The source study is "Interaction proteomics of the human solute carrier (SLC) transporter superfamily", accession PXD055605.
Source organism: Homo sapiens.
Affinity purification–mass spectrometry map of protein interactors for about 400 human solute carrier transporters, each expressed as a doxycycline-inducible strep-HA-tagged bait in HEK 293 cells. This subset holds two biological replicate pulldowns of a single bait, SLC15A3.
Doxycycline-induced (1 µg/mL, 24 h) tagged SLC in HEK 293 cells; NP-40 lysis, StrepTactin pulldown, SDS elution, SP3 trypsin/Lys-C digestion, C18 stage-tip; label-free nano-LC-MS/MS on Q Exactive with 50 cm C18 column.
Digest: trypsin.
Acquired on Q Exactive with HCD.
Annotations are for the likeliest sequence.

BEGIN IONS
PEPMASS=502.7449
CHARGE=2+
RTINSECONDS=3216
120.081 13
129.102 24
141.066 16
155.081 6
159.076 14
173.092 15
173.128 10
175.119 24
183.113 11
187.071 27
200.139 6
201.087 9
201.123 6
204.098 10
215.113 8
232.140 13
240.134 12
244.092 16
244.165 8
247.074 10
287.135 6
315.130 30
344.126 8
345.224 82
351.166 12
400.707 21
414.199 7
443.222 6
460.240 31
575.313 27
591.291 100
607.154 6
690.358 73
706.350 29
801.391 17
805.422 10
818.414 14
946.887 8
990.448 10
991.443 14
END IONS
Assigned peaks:
175.119  y1 +R
232.140  y2 +G
345.224  y3 +L
591.291  y5 +MD
690.358  y6 +V
818.414  y7 +Q
187.071  b2 +AD
315.130  b3 +Q
414.199  b4 +V
215.113  y2-NH3
443.222  y4-NH3
801.391  y7-NH3
400.707  y7-H2O(2+)
159.076  a2
287.135  a3
244.092  int(DQ)
247.074  int(MD)
Ranked matches: {"ADQVMDLGR": "high, 99%"}
Mods: none | Error: -0.4 ppm | Protein match: Solute carrier family 15 member 3 (SLC15A3, Q8IY34) | Organism: Homo sapiens | Observed mass: 1003.475 Da | Order taken from the database: A1-D2, M5-D6